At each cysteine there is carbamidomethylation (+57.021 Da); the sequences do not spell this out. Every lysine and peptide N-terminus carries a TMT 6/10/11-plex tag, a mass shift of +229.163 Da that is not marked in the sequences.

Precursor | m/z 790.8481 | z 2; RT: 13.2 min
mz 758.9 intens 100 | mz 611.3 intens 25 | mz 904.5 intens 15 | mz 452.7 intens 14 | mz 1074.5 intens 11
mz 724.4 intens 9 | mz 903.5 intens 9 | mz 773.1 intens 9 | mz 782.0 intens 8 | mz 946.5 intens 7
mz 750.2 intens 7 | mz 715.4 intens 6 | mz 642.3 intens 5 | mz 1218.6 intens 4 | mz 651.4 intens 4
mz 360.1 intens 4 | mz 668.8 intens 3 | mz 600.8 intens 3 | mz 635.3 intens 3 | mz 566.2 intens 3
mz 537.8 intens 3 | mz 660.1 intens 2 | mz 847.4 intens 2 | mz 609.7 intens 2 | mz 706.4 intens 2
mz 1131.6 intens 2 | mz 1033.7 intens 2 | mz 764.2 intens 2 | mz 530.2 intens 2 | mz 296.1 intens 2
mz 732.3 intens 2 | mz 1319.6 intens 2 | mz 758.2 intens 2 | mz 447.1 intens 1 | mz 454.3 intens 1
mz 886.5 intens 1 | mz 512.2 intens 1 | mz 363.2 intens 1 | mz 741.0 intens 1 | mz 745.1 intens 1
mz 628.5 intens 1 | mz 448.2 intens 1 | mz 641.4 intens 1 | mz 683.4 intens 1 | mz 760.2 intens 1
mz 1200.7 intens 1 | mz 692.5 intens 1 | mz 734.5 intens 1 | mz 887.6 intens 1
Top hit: SHMM[Oxidation]DVQGSTQD
Estimated confidence: 50%
Runners-up: SHM[Oxidation]MDVQGSTQD, 50%
These differ only in where the modification sits.
Source protein: Protein disulfide-isomerase A4 (PDIA4, P13667)
Organism: Homo sapiens
Precursor neutral mass: 1579.682 Da
Labelled peaks, taking the likeliest candidate: 363.2 is y3, 537.8 is b7 2+, 566.2 is b8 2+, 609.7 is b9 2+, 635.3 is y6, 724.4 is b11 2+, 782.0 is precursor-H2O 2+, 847.4 is b5, 946.5 is b6, 1074.5 is b7, 1218.6 is b9, 1319.6 is b10

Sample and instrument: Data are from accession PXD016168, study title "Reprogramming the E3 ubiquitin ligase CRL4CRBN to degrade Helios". Biological source: Homo sapiens. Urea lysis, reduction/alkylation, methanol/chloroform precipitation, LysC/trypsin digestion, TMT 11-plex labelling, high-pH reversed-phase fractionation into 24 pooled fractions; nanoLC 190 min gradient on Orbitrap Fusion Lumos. Conditions of this sample: run type: fraction series; strain: Jurkat; material: cells; health: T-cell acute lymphoblastic leukemia cell line; time: 4 hours; tmt channels: vehicle (DMSO) x3, ALV1 1 µM, ALV2 1 µM; fraction: 14. For digestion, trypsin was used. The peptide ions were fragmented by CID; the mass spectrometer was Orbitrap Fusion Lumos. Fragments were measured at unit resolution, so match them within 0.5 m/z.